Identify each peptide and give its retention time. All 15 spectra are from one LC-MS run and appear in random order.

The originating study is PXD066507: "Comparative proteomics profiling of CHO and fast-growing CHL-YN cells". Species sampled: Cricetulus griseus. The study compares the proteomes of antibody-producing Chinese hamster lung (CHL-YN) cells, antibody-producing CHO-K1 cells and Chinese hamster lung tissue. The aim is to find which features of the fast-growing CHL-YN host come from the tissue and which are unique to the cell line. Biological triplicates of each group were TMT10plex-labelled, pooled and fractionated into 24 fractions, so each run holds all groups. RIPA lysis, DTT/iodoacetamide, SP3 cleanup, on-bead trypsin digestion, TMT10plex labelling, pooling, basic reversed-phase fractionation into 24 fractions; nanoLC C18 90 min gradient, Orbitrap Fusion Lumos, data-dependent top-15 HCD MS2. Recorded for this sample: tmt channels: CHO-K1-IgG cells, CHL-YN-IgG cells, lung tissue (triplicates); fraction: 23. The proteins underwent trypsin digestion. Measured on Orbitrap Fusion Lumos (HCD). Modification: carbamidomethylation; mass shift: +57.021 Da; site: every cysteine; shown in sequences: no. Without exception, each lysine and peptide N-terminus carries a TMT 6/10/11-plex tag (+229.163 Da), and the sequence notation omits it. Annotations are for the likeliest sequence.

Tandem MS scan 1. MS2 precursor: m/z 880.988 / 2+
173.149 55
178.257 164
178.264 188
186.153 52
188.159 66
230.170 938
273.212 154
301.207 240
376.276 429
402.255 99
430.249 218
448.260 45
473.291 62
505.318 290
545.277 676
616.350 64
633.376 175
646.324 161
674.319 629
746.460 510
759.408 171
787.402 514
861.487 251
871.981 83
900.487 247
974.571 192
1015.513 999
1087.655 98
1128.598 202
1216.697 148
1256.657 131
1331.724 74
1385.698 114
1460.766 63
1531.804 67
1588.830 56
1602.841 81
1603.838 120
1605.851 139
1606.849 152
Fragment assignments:
m/z 376.276: y1 +K
m/z 505.318: y2 +E
m/z 633.376: y3 +Q
m/z 746.460: y4 +L
m/z 861.487: y5 +D
m/z 974.571: y6 +L
m/z 1087.655: y7 +L
m/z 1216.697: y8 +E
m/z 1331.724: y9 +D
m/z 1460.766: y10 +E
m/z 301.207: b1 +A
m/z 430.249: b2 +E
m/z 545.277: b3 +D
m/z 674.319: b4 +E
m/z 787.402: b5 +L
m/z 900.487: b6 +L
m/z 1015.513: b7 +D
m/z 1128.598: b8 +L
m/z 1256.657: b9 +Q
m/z 1385.698: b10 +E
m/z 616.350: y3-17
m/z 273.212: a1
m/z 402.255: a2
m/z 646.324: a4
m/z 759.408: a5
m/z 871.981: precursor-18^2
m/z 230.170: whole tag
Top hit: AEDELLDLQEK, probability 0.99
Elution time: 61.3 minutes

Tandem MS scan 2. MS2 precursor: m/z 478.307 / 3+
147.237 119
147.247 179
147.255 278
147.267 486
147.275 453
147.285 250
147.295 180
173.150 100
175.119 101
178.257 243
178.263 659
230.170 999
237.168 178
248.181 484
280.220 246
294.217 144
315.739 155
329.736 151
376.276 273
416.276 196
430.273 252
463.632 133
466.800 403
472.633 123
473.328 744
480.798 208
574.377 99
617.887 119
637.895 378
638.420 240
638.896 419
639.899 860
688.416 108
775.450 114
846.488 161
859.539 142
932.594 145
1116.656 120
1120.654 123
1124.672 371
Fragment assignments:
m/z 376.276: y1 +K
m/z 473.328: y2 +P
m/z 237.168: y2^2
m/z 574.377: y3 +T
m/z 688.416: y4 +N
m/z 775.450: y5 +S
m/z 846.488: y6 +A
m/z 294.217: b1^2 +K
m/z 329.736: b2^2 +A
m/z 859.539: b4 +SN
m/z 430.273: b4^2
m/z 480.798: b5^2 +T
m/z 472.633: precursor-17^3
m/z 230.170: whole tag
Top hit: KASNTPK, probability 0.99
Elution time: 22.5 minutes

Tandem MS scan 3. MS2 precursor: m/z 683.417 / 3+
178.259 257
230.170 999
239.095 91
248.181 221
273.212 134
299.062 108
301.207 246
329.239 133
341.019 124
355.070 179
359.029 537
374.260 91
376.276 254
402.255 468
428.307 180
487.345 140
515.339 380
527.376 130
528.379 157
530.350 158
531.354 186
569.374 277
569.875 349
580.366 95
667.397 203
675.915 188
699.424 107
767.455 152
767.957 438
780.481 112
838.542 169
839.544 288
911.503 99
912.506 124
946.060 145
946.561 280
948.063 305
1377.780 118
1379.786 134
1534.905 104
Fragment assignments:
m/z 376.276: y1 +K
m/z 580.366: y3 +GF
m/z 667.397: y4 +S
m/z 780.481: y5 +L
m/z 569.374: y6^2 +K
m/z 767.455: y10^2
m/z 301.207: b1 +A
m/z 402.255: b2 +T
m/z 515.339: b3 +L
m/z 699.424: b5 +PS
m/z 911.503: b7 +PD
m/z 273.212: a1
m/z 374.260: a2
m/z 487.345: a3
m/z 230.170: whole tag
m/z 569.875: y6^2 isotope
Top hit: ATLPSPDKLSGFK, probability 0.99
Elution time: 59.1 minutes

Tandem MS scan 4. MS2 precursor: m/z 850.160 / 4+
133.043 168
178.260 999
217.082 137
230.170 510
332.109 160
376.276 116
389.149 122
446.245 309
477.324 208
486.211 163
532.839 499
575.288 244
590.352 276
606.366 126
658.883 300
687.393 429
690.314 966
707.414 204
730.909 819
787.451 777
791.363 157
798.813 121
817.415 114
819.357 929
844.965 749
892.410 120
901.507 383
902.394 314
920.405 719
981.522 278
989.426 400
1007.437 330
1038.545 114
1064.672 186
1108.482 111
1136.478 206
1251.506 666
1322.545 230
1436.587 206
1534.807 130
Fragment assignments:
m/z 376.276: y1 +K
m/z 477.324: y2 +T
m/z 606.366: y3 +E
m/z 707.414: y4 +T
m/z 1064.672: y5 +K
m/z 532.839: y5^2
m/z 590.352: y6^2 +D
m/z 658.883: y7^2 +H
m/z 687.393: y8^2 +G
m/z 730.909: y9^2 +S
m/z 787.451: y10^2 +L
m/z 844.965: y11^2 +D
m/z 901.507: y12^2 +L
m/z 981.522: y13^2 +C
m/z 1038.545: y14^2 +N
m/z 446.245: b2 +TD
m/z 575.288: b3 +E
m/z 690.314: b4 +D
m/z 819.357: b5 +E
m/z 920.405: b6 +T
m/z 1007.437: b7 +S
m/z 1136.478: b8 +E
m/z 1251.506: b9 +D
m/z 1322.545: b10 +A
m/z 1436.587: b11 +N
m/z 902.394: b6-18
m/z 989.426: b7-18
m/z 791.363: a5
m/z 892.410: a6
m/z 1108.482: a8
m/z 217.082: internal SE
m/z 332.109: internal SED
m/z 389.149: internal CLD
m/z 133.043: Imm-C(cam)
m/z 230.170: whole tag
Top hit: TDEDETSEDANCLDLSGHDKTETK, probability 0.99
Elution time: 44.3 minutes

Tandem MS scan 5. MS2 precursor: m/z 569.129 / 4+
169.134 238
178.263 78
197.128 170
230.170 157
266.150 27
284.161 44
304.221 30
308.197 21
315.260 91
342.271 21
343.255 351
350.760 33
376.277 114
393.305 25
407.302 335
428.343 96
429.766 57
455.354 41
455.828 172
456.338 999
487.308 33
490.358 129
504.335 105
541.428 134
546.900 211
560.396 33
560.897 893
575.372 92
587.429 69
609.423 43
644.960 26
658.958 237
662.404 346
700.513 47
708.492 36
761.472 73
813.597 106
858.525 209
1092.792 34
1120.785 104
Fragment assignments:
m/z 376.277: y1 +K
m/z 504.335: y2 +Q
m/z 575.372: y3 +A
m/z 662.404: y4 +S
m/z 761.472: y5 +V
m/z 858.525: y6 +P
m/z 429.766: y6^2
m/z 343.255: b1 +L
m/z 700.513: b2 +K
m/z 350.760: b2^2
m/z 813.597: b3 +L
m/z 407.302: b3^2
m/z 455.828: b4^2 +P
m/z 1120.785: b6 +PI
m/z 560.897: b6^2
m/z 609.423: b7^2 +P
m/z 658.958: b8^2 +V
m/z 708.492: b9^2 +V
m/z 487.308: y2-17
m/z 315.260: a1
m/z 1092.792: a6
m/z 169.134: internal PV-28
m/z 197.128: internal PV
m/z 266.150: internal PVS-18
m/z 284.161: internal PVS
m/z 308.197: internal LPP
m/z 230.170: whole tag
Top hit: LKLPPIPVVPVSAQK, probability 0.99
Elution time: 66.6 minutes

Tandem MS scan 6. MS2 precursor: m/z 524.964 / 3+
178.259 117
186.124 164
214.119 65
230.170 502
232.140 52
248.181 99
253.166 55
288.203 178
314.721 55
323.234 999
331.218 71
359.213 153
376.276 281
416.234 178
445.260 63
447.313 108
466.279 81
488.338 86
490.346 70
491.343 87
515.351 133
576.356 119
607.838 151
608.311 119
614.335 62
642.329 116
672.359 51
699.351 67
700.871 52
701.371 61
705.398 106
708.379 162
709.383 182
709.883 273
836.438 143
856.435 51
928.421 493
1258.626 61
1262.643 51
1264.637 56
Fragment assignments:
m/z 376.276: y1 +K
m/z 323.234: y3^2 +IR
m/z 466.279: y6^2 +GND
m/z 607.838: y9^2 +GPE
m/z 359.213: b1 +E
m/z 416.234: b2 +G
m/z 642.329: b4 +PE
m/z 699.351: b5 +G
m/z 928.421: b7 +ND
m/z 515.351: y2-17
m/z 314.721: y3-17^2
m/z 331.218: a1
m/z 614.335: a4
m/z 230.170: whole tag
Top hit: EGPEGNDIRK, probability 0.99
Elution time: 30.4 minutes

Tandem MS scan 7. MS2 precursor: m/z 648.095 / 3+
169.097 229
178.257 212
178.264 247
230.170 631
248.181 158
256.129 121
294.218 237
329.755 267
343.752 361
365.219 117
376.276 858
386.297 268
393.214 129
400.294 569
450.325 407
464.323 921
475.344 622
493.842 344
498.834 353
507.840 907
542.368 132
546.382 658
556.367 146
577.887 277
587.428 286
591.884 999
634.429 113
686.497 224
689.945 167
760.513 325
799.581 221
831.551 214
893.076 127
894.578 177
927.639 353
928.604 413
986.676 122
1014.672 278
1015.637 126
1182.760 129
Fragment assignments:
m/z 376.276: y1 +K
m/z 475.344: y2 +V
m/z 546.382: y3 +A
m/z 760.513: y5 +IT
m/z 831.551: y6 +A
m/z 928.604: y7 +P
m/z 1015.637: y8 +S
m/z 587.428: b1 +K
m/z 294.218: b1^2
m/z 686.497: b2 +V
m/z 343.752: b2^2
m/z 799.581: b3 +L
m/z 400.294: b3^2
m/z 927.639: b4 +Q
m/z 464.323: b4^2
m/z 1014.672: b5 +S
m/z 507.840: b5^2
m/z 556.367: b6^2 +P
m/z 1182.760: b7 +A
m/z 591.884: b7^2
m/z 498.834: b5-18^2
m/z 689.945: b9-18^2
m/z 986.676: a5
m/z 169.097: internal PA
m/z 256.129: internal SPA
m/z 230.170: whole tag
Top hit: KVLQSPAITAVK, probability 0.99
Elution time: 51.8 minutes

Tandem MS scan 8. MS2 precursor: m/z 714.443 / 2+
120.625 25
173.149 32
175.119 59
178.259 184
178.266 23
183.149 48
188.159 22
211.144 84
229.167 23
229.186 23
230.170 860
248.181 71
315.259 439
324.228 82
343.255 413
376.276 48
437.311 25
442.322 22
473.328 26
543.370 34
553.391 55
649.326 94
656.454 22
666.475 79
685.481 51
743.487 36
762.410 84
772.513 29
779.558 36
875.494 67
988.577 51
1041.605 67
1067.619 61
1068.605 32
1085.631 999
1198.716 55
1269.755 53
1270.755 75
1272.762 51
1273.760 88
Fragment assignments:
m/z 175.119: y1 +R
m/z 649.326: y7
m/z 762.410: y8 +I
m/z 875.494: y9 +L
m/z 988.577: y10 +L
m/z 1085.631: y11 +P
m/z 343.255: b1 +I
m/z 553.391: b3 +PL
m/z 666.475: b4 +L
m/z 779.558: b5 +I
m/z 1067.619: y11-18
m/z 1068.605: y11-17
m/z 315.259: a1
m/z 183.149: internal PL-28
m/z 211.144: internal PL
m/z 324.228: internal PLL
m/z 437.311: internal PLLI
m/z 230.170: whole tag
Top hit: IPLLIGGATTSR, probability 0.99
Elution time: 66.0 minutes

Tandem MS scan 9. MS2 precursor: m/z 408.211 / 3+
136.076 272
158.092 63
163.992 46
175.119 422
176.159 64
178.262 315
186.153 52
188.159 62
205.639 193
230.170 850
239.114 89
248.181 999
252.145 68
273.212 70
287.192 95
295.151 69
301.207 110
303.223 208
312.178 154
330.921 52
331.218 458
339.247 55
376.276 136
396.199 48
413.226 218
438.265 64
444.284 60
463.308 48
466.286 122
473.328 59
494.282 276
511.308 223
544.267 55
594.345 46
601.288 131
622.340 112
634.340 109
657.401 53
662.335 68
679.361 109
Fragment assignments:
m/z 175.119: y1 +R
m/z 312.178: y2 +H
m/z 413.226: y3 +T
m/z 544.267: y4 +M
m/z 601.288: y5 +G
m/z 331.218: b1 +T
m/z 494.282: b2 +Y
m/z 622.340: b3 +Q
m/z 679.361: b4 +G
m/z 158.092: y1-17
m/z 295.151: y2-17
m/z 396.199: y3-17
m/z 662.335: b4-17
m/z 303.223: a1
m/z 466.286: a2
m/z 594.345: a3
m/z 239.114: internal TH
m/z 136.076: Imm-Y
m/z 230.170: whole tag
Top hit: TYQGMTHR, probability 0.99
Elution time: 24.4 minutes

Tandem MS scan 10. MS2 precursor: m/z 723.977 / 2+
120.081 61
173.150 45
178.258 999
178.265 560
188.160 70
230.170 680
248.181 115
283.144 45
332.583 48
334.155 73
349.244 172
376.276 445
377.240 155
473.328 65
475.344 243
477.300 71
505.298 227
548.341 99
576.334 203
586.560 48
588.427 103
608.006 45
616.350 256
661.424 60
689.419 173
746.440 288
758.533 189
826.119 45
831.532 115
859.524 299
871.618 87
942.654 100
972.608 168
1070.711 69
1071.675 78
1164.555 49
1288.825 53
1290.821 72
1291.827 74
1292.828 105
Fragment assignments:
m/z 376.276: y1 +K
m/z 475.344: y2 +V
m/z 588.427: y3 +I
m/z 758.533: y5 +GL
m/z 871.618: y6 +L
m/z 942.654: y7 +A
m/z 1070.711: y8 +Q
m/z 377.240: b1 +F
m/z 505.298: b2 +Q
m/z 576.334: b3 +A
m/z 689.419: b4 +L
m/z 746.440: b5 +G
m/z 859.524: b6 +L
m/z 972.608: b7 +I
m/z 1071.675: b8 +V
m/z 349.244: a1
m/z 477.300: a2
m/z 548.341: a3
m/z 661.424: a4
m/z 831.532: a6
m/z 120.081: Imm-F
m/z 230.170: whole tag
Top hit: FQALGLIVK, probability 0.99
Elution time: 71.9 minutes

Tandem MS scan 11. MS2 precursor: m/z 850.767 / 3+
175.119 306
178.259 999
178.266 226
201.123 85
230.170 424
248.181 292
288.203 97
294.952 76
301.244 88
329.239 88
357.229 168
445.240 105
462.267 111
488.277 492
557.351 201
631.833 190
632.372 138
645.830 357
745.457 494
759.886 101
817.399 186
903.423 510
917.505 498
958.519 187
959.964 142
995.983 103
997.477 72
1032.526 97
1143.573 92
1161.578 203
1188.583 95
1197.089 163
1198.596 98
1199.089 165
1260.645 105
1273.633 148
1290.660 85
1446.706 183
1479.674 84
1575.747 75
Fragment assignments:
m/z 175.119: y1 +R
m/z 288.203: y2 +I
m/z 462.267: y4 +SS
m/z 632.372: y6 +AV
m/z 745.457: y7 +L
m/z 917.505: y9 +GD
m/z 1032.526: y10 +D
m/z 1161.578: y11 +E
m/z 1260.645: y12 +V
m/z 1446.706: y14 +GE
m/z 1575.747: y15 +E
m/z 997.477: y18^2 +RFD
m/z 329.239: b1 +V
m/z 557.351: b3 +ID
m/z 357.229: b4^2 +R
m/z 488.277: b6^2 +FD
m/z 1290.660: b9 +EGE
m/z 645.830: b9^2
m/z 759.886: b11^2 +VE
m/z 817.399: b12^2 +D
m/z 903.423: b14^2 +GD
m/z 959.964: b15^2 +L
m/z 1188.583: b20^2
m/z 445.240: y4-17
m/z 1143.573: y11-18
m/z 958.519: b6-17
m/z 1273.633: b9-17
m/z 301.244: a1
m/z 201.123: internal SI
m/z 230.170: whole tag
Top hit: VIDRFDEGEVEDGDLAVSSIR, probability 0.99
Elution time: 61.3 minutes

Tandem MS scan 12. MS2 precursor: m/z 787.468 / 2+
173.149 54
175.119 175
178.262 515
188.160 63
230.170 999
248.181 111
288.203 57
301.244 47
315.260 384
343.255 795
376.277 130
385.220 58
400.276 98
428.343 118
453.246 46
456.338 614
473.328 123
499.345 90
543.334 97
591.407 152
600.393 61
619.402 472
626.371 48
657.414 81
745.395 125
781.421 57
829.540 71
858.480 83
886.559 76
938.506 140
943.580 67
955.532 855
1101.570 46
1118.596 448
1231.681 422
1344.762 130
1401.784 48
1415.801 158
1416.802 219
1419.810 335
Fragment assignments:
m/z 175.119: y1 +R
m/z 288.203: y2 +L
m/z 745.395: y7
m/z 858.480: y8 +L
m/z 955.532: y9 +P
m/z 1118.596: y10 +Y
m/z 1231.681: y11 +L
m/z 343.255: b1 +L
m/z 456.338: b2 +L
m/z 619.402: b3 +Y
m/z 829.540: b5 +PL
m/z 886.559: b6 +G
m/z 943.580: b7 +G
m/z 385.220: y3-17
m/z 938.506: y9-17
m/z 1101.570: y10-17
m/z 315.260: a1
m/z 428.343: a2
m/z 591.407: a3
m/z 453.246: internal PLGGQ
m/z 230.170: whole tag
Top hit: LLYPLGGQTNLR, probability 0.99
Elution time: 64.2 minutes

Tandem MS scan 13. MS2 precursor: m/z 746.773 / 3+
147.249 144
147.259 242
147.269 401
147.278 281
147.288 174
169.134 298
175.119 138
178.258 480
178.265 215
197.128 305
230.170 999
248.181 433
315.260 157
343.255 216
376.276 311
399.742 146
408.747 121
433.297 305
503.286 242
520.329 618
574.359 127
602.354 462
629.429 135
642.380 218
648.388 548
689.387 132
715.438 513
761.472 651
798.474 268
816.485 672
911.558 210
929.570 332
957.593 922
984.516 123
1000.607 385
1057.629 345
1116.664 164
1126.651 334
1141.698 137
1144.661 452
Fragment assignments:
m/z 376.276: y1 +K
m/z 433.297: y2 +G
m/z 520.329: y3 +S
m/z 648.388: y4 +Q
m/z 761.472: y5 +L
m/z 957.593: y7 +PV
m/z 343.255: b1 +I
m/z 503.286: b2 +C
m/z 602.354: b3 +V
m/z 715.438: b4 +I
m/z 816.485: b5 +T
m/z 929.570: b6 +L
m/z 1000.607: b7 +A
m/z 1057.629: b8 +G
m/z 1144.661: b9 +S
m/z 798.474: b5-18
m/z 911.558: b6-18
m/z 1126.651: b9-18
m/z 315.260: a1
m/z 574.359: a3
m/z 1116.664: a9
m/z 169.134: internal PV-28
m/z 197.128: internal PV
m/z 230.170: whole tag
Top hit: ICVITLAGSHPVLQSGK, probability 0.99
Elution time: 61.1 minutes

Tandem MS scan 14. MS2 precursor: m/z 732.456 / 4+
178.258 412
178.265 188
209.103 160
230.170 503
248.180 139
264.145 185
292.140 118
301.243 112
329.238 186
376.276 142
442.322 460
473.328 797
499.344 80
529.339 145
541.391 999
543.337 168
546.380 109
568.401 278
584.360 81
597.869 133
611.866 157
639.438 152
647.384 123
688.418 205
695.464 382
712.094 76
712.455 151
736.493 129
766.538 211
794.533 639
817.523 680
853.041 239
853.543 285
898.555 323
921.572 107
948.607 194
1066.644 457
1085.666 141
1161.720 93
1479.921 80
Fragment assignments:
m/z 376.276: y1 +K
m/z 473.328: y2 +P
m/z 688.418: y4 +SQ
m/z 898.555: y6 +PL
m/z 1066.644: y8 +PA
m/z 712.455: y9^2 +K
m/z 817.523: y11^2 +PI
m/z 853.041: y12^2 +A
m/z 921.572: y13^2 +H
m/z 329.238: b1 +V
m/z 442.322: b2 +L
m/z 541.391: b3 +V
m/z 695.464: b5 +PG
m/z 794.533: b6 +V
m/z 948.607: b8 +PG
m/z 1085.666: b9 +H
m/z 543.337: b9^2
m/z 611.866: b10^2 +H
m/z 647.384: b11^2 +A
m/z 584.360: y3-17
m/z 301.243: a1
m/z 766.538: a6
m/z 209.103: internal HA
m/z 292.140: internal PGH
m/z 568.401: internal PIK
m/z 639.438: internal APIK
m/z 736.493: internal PIKPA
m/z 230.170: whole tag
m/z 853.543: y12^2 isotope
Top hit: VLVPGVPGHHAPIKPAPLSQPK, probability 0.99
Elution time: 50.8 minutes

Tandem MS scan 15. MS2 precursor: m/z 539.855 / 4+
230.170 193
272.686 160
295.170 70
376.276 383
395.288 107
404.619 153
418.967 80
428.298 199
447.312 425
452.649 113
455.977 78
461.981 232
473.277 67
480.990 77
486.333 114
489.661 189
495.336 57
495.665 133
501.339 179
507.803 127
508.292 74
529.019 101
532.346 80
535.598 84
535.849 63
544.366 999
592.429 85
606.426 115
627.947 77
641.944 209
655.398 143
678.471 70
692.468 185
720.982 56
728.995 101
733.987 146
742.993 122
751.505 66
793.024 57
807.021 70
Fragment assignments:
m/z 376.276: y1 +K
m/z 447.312: y2 +A
m/z 544.366: y3 +P
m/z 272.686: y3^2
m/z 606.426: b5^2
m/z 404.619: b5^3
m/z 641.944: b6^2 +A
m/z 428.298: b6^3
m/z 692.468: b7^2 +T
m/z 461.981: b7^3
m/z 742.993: b8^2 +T
m/z 495.665: b8^3
m/z 807.021: b9^2 +Q
m/z 655.398: y4-17
m/z 733.987: b8-18^2
m/z 535.598: precursor-17^4
m/z 230.170: whole tag
m/z 535.849: precursor-17^4 isotope
Top hit: KGKPLATTQPAK, probability 0.99
Elution time: 33.7 minutes